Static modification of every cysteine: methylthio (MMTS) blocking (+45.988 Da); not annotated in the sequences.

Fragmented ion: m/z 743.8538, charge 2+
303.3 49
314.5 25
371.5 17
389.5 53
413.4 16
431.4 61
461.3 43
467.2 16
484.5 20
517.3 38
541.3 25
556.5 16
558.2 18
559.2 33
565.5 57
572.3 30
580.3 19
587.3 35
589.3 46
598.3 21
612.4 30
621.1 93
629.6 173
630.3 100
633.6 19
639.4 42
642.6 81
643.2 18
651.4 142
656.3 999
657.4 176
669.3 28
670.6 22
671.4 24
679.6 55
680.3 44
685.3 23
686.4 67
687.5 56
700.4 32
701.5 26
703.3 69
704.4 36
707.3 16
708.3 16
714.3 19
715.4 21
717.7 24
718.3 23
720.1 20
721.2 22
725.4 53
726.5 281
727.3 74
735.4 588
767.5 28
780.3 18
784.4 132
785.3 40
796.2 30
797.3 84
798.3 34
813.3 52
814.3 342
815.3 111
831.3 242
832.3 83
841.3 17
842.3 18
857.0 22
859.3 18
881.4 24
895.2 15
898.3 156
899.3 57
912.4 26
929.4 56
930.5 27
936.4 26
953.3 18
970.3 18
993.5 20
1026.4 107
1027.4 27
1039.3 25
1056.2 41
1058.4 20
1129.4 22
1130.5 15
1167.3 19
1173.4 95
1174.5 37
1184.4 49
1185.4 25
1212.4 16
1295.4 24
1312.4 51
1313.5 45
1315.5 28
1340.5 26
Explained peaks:
m/z 559.2: y4
m/z 656.3: y5 +P
m/z 784.4: y6 +Q
m/z 898.3: y7 +N
m/z 1026.4: y8 +Q
m/z 1173.4: y9 +F
m/z 651.4: y10^2 +Q
m/z 589.3: b5
m/z 703.3: b6 +N
m/z 831.3: b7 +Q
m/z 1184.4: b10 +PQQ
m/z 541.3: y4-H2O
m/z 881.4: y7-NH3
m/z 572.3: b5-NH3
m/z 685.3: b6-H2O
m/z 813.3: b7-H2O
m/z 814.3: b7-NH3
m/z 1295.4: b11-NH3
m/z 657.4: y5 13C
m/z 704.4: b6 13C
m/z 785.3: y6 13C
m/z 815.3: b7-NH3 13C
m/z 832.3: b7 13C
m/z 899.3: y7 13C
m/z 1027.4: y8 13C
m/z 1174.5: y9 13C
m/z 1185.4: b10 13C
Ranked matches:
1. GQQFQNQPQQQR: 90%
Mass error: -9.6 ppm
Share of listed intensity explained: 49%
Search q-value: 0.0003
Protein: Chitin-binding type-2 domain-containing protein (BEMITA_LOCUS8948, A0A9P0AEQ6)
Position in protein: 249-260
Taxon: Bemisia tabaci
Measured neutral mass: 1485.693 Da

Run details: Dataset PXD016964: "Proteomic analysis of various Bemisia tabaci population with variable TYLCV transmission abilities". This sample is of Bemisia tabaci origin. Experimental condition: material: whole adult insects; medium: cotton seedlings. The proteins had been digested by trypsin. The experiment used LTQ Orbitrap Velos as its mass spectrometer. MS2 resolution: low (0.5 m/z tolerance).